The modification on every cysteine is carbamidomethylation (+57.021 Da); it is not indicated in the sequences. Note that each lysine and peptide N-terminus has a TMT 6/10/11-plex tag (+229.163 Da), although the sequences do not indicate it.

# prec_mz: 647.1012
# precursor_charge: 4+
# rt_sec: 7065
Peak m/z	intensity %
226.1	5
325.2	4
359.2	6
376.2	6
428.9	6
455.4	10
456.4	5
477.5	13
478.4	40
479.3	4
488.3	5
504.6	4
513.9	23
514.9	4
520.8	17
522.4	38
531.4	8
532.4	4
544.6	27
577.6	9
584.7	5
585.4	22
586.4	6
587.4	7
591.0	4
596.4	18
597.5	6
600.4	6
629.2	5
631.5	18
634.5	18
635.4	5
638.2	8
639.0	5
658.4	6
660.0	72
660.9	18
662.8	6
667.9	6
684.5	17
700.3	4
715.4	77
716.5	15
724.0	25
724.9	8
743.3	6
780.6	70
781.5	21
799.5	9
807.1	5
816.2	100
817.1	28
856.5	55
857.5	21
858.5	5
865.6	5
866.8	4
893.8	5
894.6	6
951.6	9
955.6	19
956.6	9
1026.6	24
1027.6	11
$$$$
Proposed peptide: LLEVN[Deamidated]GVALQGAEHHEAVEALR (very high)
Mods: deamidation on N5; Chemical formula: C110[13C]4H186N31[15N]O36; Calculated mass: 2584.3812 Da; Precursor mass error: -2.1 ppm; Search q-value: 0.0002; Measured neutral mass: 2584.376 Da
Matched peaks: 816.2 [y15++], 660.0 [y12++], 780.6 [y14++], 856.5 [b6], 478.4 [b7++], 544.6 [y15+++], 724.0 [y13++], 1026.6 [b8], 513.9 [b8++], 585.4 [b3], 857.5 [b6 M+1], 955.6 [b7], 631.5 [y11++], 520.8 [y14+++], 684.5 [b4], 1027.6 [b8 M+1], 956.6 [b7 M+1], 577.6 [y16+++], 799.5 [b5], 951.6 [y18++], 531.4 [y9++], 587.4 [y5], 658.4 [y6], 586.4 [b3 M+1], 359.2 [y3], 488.3 [y4], 865.6 [y16++]

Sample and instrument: Taxonomy: Homo sapiens. The digest was prepared with trypsin. Acquisition details: instrument Orbitrap Fusion, fragmentation CID. The fragment scans are low resolution (about ±0.5 m/z).